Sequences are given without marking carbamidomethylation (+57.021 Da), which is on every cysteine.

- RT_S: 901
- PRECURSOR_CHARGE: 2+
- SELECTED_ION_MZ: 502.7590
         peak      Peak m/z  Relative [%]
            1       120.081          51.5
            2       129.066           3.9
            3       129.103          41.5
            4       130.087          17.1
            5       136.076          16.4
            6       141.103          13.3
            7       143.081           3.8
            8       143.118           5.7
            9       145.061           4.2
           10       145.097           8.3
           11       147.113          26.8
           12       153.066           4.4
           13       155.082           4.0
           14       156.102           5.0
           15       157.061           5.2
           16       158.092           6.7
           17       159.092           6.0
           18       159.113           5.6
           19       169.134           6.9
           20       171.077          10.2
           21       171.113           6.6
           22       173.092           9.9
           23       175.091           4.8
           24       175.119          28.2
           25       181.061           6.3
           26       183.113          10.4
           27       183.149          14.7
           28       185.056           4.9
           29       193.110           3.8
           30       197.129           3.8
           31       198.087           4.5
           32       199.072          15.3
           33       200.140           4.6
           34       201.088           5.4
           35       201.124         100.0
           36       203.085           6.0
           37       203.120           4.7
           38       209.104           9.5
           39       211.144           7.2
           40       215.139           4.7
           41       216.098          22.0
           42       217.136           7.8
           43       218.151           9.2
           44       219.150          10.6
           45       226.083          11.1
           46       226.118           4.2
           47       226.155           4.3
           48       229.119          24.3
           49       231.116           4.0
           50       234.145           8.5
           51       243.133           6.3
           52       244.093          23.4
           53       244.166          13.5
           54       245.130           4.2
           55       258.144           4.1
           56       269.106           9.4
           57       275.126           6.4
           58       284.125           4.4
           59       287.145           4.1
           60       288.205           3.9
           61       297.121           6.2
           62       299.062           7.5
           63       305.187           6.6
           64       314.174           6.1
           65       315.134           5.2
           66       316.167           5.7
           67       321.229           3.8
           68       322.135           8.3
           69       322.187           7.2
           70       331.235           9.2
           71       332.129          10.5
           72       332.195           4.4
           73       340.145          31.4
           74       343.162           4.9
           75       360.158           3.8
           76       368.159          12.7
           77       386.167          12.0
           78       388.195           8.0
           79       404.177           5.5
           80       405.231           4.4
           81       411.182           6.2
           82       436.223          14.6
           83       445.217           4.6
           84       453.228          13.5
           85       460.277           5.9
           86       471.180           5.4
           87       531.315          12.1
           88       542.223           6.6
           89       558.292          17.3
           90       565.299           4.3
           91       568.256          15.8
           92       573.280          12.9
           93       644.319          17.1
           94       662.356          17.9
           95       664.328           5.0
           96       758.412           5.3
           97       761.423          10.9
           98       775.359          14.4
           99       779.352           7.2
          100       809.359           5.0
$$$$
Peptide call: NEVMAELAK 0.99
Molecular formula: C42H73N11O15S | Error: +2.6 ppm | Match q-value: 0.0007 | Source protein: Glutaredoxin-3 (GLRX3, O76003) | Species: Homo sapiens
Peak assignments: 147.11 y1, 218.15 y2, 331.24 y3, 460.28 y4, 531.32 y5, 662.36 y6, 761.42 y7, 244.09 b2, 343.16 b3, 129.10 y1-H2O, 130.09 y1-NH3, 200.14 y2-H2O, 201.12 y2-NH3, 226.08 b2-H2O, 216.10 a2, 314.17 AEL internal, 332.13 MAE internal, 360.16 EVM internal

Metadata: Sample species: Homo sapiens. The sample: strain: Panc-1; material: pancreatic ductal adenocarcinoma cells; treatment: pull-down with bait Flag-PAI-1; extract: anti-Flag immunoprecipitate. Digestion of the proteins employed trypsin. Fragmentation: HCD; instrument: Q Exactive Plus.